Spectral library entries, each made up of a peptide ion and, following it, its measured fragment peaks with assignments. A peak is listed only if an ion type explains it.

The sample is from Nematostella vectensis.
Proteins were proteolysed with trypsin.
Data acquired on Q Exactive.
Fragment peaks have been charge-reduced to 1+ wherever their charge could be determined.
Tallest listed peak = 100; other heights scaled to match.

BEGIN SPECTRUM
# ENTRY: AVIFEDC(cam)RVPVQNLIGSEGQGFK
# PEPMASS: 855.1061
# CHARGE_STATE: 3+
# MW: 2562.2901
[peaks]
176.107, 6 y3^2
197.128, 7 internal VP
228.133, 4 internal VQ
233.165, 7 internal IF-CO
243.108, 5 internal QN
249.124, 13 internal FE-CO
261.159, 5 internal IF
277.118, 4 internal FE
284.197, 19 b3
325.187, 13 internal PVQ
351.203, 11 y3
439.231, 11 internal PVQN
536.282, 15 y5
552.318, 6 internal PVQNL
707.858, 5 b12^2
737.389, 6 y14^2
752.358, 16 y7
764.883, 7 b13^2
791.356, 5 y8-H2O
809.377, 100 y8
922.461, 70 y9
936.470, 5 y17-NH3^2
991.470, 13 b8
1002.495, 21 y18^2
1035.544, 12 y10
1062.537, 12 a9
1090.534, 39 b9
1149.588, 12 y11
1187.577, 3 b10
1258.655, 6 a11
1260.635, 6 y12-NH3
1277.644, 4 y12
1286.654, 23 b11
1473.753, 5 y14
1641.831, 10 b14
1728.920, 3 y16
1888.967, 37 y17
1986.949, 3 y18-NH3
2133.029, 33 y19
2263.081, 14 y20-NH3
2280.101, 80 y20
2393.194, 28 y21
END SPECTRUM
Reliability: confident, 99%

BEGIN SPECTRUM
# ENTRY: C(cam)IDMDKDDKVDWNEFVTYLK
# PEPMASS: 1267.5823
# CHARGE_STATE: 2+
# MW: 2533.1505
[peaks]
246.127, 57 a2
260.197, 23 y2
265.119, 11 internal TY
274.122, 27 b2
389.149, 59 b3
391.159, 10 internal NEF
423.260, 44 y3
524.307, 100 y4
623.375, 27 y5
635.216, 38 b5
763.317, 8 b6
770.446, 31 y6
878.340, 38 b7
899.495, 15 y7
947.896, 7 b15-NH3^2
993.359, 57 b8
1007.979, 8 y16^2
1013.526, 26 y8
1121.466, 23 b9
1131.019, 7 y18^2
1199.610, 88 y9
1202.529, 12 b10-H2O
1203.503, 14 b10-NH3
1220.526, 32 b10
1314.632, 66 y10
1318.546, 7 b11-NH3
1335.552, 68 b11
1413.704, 44 y11
1521.632, 8 b12
1541.800, 45 y12
1656.837, 13 y13
1771.863, 37 y14
1899.943, 84 y15
2094.901, 28 b17-NH3
2111.915, 17 b17
2146.015, 68 y17
2274.980, 27 b18
END SPECTRUM
Reliability: confident, 99%

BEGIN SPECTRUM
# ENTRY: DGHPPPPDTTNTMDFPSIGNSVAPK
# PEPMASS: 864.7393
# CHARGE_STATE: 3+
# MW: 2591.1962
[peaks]
185.092, 4 internal PS
198.087, 3 internal TN-H2O
201.123, 2 internal SI
216.097, 5 internal TN
226.154, 3 y2-H2O
242.150, 1 y5-H2O^2
244.165, 18 y2
292.104, 1 b3-H2O
310.114, 20 b3
315.202, 6 y3
348.122, 5 internal TMD
407.166, 6 b4
414.270, 1 y4
457.702, 1 b9^2
469.236, 1 internal PSIGN
501.303, 2 y5
565.244, 3 b11^2
601.275, 3 b6
615.342, 1 y6
626.274, 1 internal PPDTTN
672.368, 19 y7
785.454, 7 y8
813.351, 8 b8
872.484, 10 y9
914.394, 6 b9
969.536, 100 y10
1015.442, 11 b10
1111.478, 3 b11-H2O
1116.602, 14 y11
1129.488, 6 b11
1212.527, 18 b12-H2O
1230.536, 14 b12
1231.632, 20 y12
1362.664, 2 y13
1459.580, 10 b14-NH3
1476.603, 6 b14
1623.667, 10 b15
END SPECTRUM
Reliability: confident, 99%

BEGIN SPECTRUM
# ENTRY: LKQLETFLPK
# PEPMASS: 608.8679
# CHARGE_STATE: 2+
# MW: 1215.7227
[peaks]
84.045, 8 Imm-E-H2O
84.081, 21 Imm-K-NH3
86.097, 46 Imm-L/I
101.071, 7 Imm-Q
101.108, 2 Imm-K
102.055, 5 Imm-E
120.081, 15 Imm-F
129.102, 100 y1-H2O
130.086, 5 y1-NH3
147.113, 11 y1
226.154, 6 y2-H2O
242.186, 13 b2
244.166, 27 y2
357.249, 3 y3
370.244, 9 b3
479.273, 4 y8-H2O^2
491.252, 2 internal LETF
605.367, 3 y5
734.406, 6 y6
847.497, 12 y7
860.476, 2 b7
957.530, 2 y8-H2O
958.529, 4 y8-NH3
975.551, 24 y8
1103.643, 13 y9
END SPECTRUM
Reliability: confident, 99%

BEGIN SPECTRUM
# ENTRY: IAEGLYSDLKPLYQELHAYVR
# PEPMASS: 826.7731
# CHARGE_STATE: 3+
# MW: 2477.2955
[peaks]
175.119, 7 y1
183.149, 5 internal PL-CO
185.129, 17 b2
187.072, 7 internal EG
201.087, 7 internal AE
211.144, 5 internal PL
215.139, 5 internal EL-CO
242.186, 3 internal LK
243.134, 4 internal EL
258.108, 10 internal QE
300.155, 7 internal EGL
314.169, 5 b3
343.197, 9 a4
366.130, 9 internal YSD
371.192, 14 b4
437.250, 4 y3
456.283, 7 a5
479.212, 6 internal LYSD
484.276, 3 b5
508.290, 10 y4
645.347, 15 y5
646.339, 6 y10^2
758.433, 5 y6
815.466, 7 y13^2
887.471, 9 y7
916.489, 11 y15^2
1015.530, 9 y8
1074.550, 13 y18-NH3^2
1178.592, 11 y9
1388.731, 100 y11
1516.829, 21 y12
1744.932, 10 y14
1995.032, 50 y16
2165.137, 39 y18
2277.163, 11 y19-NH3
2294.181, 31 y19
2365.218, 20 y20
END SPECTRUM
Reliability: confident, 99%